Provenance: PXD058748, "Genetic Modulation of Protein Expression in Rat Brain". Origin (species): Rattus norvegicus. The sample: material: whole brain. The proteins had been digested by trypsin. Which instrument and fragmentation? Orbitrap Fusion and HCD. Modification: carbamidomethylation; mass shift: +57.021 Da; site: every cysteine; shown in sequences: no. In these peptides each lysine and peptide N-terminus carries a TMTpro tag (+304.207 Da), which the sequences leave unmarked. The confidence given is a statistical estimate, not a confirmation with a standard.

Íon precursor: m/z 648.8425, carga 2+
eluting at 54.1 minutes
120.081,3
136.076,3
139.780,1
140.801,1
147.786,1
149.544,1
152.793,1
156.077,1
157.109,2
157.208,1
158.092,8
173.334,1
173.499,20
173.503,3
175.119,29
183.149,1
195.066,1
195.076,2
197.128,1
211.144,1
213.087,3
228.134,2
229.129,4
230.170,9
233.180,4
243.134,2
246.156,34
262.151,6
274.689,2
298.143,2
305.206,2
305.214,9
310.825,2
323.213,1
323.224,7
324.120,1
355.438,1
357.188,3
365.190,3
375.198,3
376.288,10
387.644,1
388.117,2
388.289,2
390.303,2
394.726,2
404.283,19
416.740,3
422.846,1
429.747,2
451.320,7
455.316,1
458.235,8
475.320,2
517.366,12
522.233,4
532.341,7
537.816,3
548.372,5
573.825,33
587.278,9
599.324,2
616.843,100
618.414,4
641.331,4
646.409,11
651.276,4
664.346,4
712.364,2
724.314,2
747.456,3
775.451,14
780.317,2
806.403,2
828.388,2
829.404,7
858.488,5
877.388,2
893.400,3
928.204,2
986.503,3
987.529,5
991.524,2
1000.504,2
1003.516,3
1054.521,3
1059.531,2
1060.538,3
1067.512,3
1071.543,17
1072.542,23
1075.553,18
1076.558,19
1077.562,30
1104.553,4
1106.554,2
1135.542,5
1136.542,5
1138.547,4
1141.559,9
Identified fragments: 175.119: y1, 246.156: y2, 375.198: y3, 522.233: y4, 651.276: y5, 780.317: y6, 893.400: y7, 404.283: b1, 517.366: b2, 646.409: b3, 775.451: b4, 157.109: y1-H2O, 158.092: y1-NH3, 229.129: y2-NH3, 357.188: y3-H2O, 458.235: y4-CH4SO, 587.278: y5-CH4SO, 829.404: y7-CH4SO, 858.488: b5-CH4SO, 987.529: b6-CH4SO, 1104.553: b7-H2O, 376.288: a1, 618.414: a3, 747.456: a4, 616.843: precursor-CH4SO^2+, 305.214: tag ion
Leading candidate: VLEEM[Oxidation]EAR
Estimated probability: 98%
Mass error: -0.9 ppm
Share of listed intensity explained: 48%
Neutral mass: 1295.670 Da
Order taken from the database: none